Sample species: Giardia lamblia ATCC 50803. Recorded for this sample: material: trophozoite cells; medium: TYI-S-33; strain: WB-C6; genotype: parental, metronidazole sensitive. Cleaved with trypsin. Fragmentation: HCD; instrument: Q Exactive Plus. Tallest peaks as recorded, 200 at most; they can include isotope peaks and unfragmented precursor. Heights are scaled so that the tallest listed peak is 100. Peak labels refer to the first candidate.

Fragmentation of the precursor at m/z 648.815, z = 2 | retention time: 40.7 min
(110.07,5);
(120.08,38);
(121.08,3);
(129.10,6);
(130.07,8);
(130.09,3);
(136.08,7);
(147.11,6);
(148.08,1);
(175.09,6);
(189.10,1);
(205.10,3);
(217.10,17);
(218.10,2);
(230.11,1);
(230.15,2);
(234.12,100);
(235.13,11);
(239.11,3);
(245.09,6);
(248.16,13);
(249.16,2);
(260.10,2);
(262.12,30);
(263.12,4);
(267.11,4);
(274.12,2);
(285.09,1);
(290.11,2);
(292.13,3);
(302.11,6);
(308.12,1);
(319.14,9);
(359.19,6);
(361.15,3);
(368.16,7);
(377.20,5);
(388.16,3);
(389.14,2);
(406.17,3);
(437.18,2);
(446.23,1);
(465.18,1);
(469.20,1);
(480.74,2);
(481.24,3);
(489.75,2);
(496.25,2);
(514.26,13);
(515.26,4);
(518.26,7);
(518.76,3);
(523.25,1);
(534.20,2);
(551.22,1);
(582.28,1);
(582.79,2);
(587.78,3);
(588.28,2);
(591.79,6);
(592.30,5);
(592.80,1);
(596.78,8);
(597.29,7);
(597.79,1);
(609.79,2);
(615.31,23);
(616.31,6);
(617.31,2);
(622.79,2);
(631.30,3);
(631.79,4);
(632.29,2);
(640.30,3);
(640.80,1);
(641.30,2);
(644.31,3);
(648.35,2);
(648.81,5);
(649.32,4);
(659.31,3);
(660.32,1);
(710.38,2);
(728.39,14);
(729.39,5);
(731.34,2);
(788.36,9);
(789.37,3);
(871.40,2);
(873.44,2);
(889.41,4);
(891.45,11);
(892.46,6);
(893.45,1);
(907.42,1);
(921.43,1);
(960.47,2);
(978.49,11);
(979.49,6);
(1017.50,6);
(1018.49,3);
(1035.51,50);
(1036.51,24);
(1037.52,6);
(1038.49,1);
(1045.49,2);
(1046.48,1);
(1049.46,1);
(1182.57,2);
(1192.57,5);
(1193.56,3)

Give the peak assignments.
a2: 234.12
y9: 1035.51
imm F: 120.08
b2: 262.12
y9 13C: 1036.51
y5: 615.31
y6: 728.39
y2: 248.16
y4: 514.26
y7: 891.45
y8: 978.49
a2 13C: 235.13
b3: 319.14
imm Y: 136.08
y9++: 518.26
int. THE: 368.16
y10++: 591.79
y3-H2O: 359.19
y1: 147.11
b3-NH3: 302.11
y7 13C: 892.46
y1-H2O: 129.10
y9 13C2: 1037.52
y9-H2O: 1017.50
y5 13C: 616.31
b2-NH3: 245.09
y8 13C: 979.49
parent++: 648.81
y3: 377.20
y10++ 13C: 592.30
imm H: 110.07
y6 13C: 729.39
int. HE: 267.11
b2 13C: 263.12
int. YITH: 515.26
parent++ 13C: 649.32
b4: 406.17
int. TH: 239.11
parent-NH3++: 640.30
y9++ 13C: 518.76
int. FG: 205.10
int. FGS: 292.13
b4-H2O: 388.16
imm F 13C: 121.08
int. ITHE: 481.24
y1-NH3: 130.09
int. GSY-H2O: 290.11
b4-NH3: 389.14
y8++: 489.75
y2 13C: 249.16
y10: 1182.57
y2-H2O: 230.15
y10-H2O++: 582.79
y4-H2O: 496.25
y8-H2O++: 480.74
y6-H2O: 710.38
y5 13C2: 617.31
int. FGS-H2O: 274.12
y7-H2O: 873.44
y8-H2O: 960.47
y10++ 13C2: 592.80
b9: 1049.46
parent-NH3++ 13C: 640.80
b5-H2O: 551.22
y7++: 446.23
int. THET: 469.20
int. GSY: 308.12

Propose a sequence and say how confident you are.
NFGSYITHETK
Confidence in the match: 0.99

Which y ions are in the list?
y1, y2, y3, y4, y5, y6, y7, y8, y9 and y10.

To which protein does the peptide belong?
Dynein light chain (GL50803_009848, A8BL61, Giardia intestinalis), residues 61 to 71.

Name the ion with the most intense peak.
m/z 234.12 represents a2, namely the first 2 residues (NF), charge 1+, minus CO.